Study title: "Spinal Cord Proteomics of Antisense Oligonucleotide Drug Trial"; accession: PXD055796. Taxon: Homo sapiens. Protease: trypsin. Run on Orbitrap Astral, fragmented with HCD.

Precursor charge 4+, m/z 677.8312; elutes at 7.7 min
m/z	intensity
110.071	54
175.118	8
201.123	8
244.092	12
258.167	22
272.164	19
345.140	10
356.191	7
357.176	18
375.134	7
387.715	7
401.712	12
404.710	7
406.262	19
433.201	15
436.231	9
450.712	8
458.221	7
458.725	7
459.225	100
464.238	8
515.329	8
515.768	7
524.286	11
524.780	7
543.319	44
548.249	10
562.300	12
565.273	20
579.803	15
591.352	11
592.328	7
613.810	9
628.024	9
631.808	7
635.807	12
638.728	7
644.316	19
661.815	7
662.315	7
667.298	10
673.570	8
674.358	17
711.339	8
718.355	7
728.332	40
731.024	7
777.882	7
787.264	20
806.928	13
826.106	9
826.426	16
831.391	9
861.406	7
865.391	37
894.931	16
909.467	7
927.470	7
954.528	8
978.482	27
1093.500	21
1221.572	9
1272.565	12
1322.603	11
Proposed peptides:
* [TMTpro]-THMQDLQEVTQDLHYENFR (0.99)
Elemental formula: C111[13C]7H179N31[15N]2O38S
Theoretical neutral mass: 2707.2985 Da
Precursor error: -1.0 ppm
Share of listed intensity explained: 70%
Backbone bonds with an ion: 17 of 18
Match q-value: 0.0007
Order not shown by the fragments: N17-F18
Matched peaks:
m/z 175.118: y1 +R
m/z 436.231: y3 +NF
m/z 565.273: y4 +E
m/z 728.332: y5 +Y
m/z 865.391: y6 +H
m/z 433.201: y6++
m/z 978.482: y7 +L
m/z 1093.500: y8 +D
m/z 1221.572: y9 +Q
m/z 1322.603: y10 +T
m/z 661.815: y10++
m/z 711.339: y11++ +V
m/z 406.262: b1 +[TMTpro]-T
m/z 543.319: b2 +H
m/z 272.164: b2++
m/z 674.358: b3 +M
m/z 401.712: b4++ +Q
m/z 459.225: b5++ +D
m/z 515.768: b6++ +L
m/z 579.803: b7++ +Q
m/z 644.316: b8++ +E
m/z 548.249: y4-NH3
m/z 831.391: y13-NH3++
m/z 450.712: b5-NH3++
m/z 635.807: b8-NH3++
m/z 515.329: a2
m/z 673.570: precursor-NH3++++
m/z 201.123: int VT
m/z 244.092: int QD
m/z 345.140: int TQD
m/z 357.176: int QDL
m/z 375.134: int MQD
m/z 458.221: int QEVT
m/z 110.071: imm. H
m/z 662.315: y10++ isotope